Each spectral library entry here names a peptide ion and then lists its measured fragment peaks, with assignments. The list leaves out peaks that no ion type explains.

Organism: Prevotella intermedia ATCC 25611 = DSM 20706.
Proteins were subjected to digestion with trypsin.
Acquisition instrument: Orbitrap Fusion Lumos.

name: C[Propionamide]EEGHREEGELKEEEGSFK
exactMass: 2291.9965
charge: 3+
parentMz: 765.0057
mass: [1340.557, 1059.978, 930.942, 825.362, 614.240, 438.237, 304.096, 294.181, 276.102, 147.113, 130.086, 129.102, 120.080, 110.071]
intensity: [375, 308, 392, 698, 593, 232, 317, 212, 329, 508, 279, 999, 173, 259]
ion: ["b11", "y18²⁺", "y16²⁺", "y7", "b10²⁺", "y4", "b2", "y2", "a2", "y1", "y1-NH3", "y1-H2O", "immonium F", "immonium H"]
Estimated confidence: fairly high